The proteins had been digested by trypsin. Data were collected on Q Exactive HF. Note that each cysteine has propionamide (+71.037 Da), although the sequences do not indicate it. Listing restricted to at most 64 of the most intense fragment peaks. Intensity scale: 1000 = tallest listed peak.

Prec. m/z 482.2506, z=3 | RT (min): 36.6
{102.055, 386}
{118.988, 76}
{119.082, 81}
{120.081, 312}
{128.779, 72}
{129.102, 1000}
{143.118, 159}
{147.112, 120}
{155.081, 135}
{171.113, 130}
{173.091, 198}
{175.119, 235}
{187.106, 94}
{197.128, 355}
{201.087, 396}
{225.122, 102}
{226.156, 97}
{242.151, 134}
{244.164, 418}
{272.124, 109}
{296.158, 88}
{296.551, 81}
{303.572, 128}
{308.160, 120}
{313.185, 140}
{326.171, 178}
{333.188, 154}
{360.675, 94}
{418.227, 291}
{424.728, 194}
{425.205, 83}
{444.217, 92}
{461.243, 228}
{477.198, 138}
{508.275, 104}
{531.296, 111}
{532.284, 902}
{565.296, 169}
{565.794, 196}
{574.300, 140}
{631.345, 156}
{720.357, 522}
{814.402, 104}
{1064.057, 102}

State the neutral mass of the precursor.
1443.730 Da [(m/z − 1.00728) × 3].

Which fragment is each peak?
102.055 Imm-E
175.119 y1
225.122 b2-NH3
242.151 b2
296.158 b3-NH3
313.185 b3
333.188 y3
444.217 y4-NH3
461.243 y4
532.284 y5
631.345 y6
814.402 b8

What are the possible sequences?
{"LQAVSADEVAQTGR": 0.99}

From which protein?
Threonine aldolase 1 (THA1, F1MVX8), residues 373 to 386.

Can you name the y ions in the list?
y1, y3, y4, y5 and y6.

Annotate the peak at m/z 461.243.
Assignment for m/z 461.243: y4, i.e. the last 4 residues (QTGR), charge 1+.

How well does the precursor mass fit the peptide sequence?
The theoretical m/z is 482.2512, which gives an error of -1.2 ppm.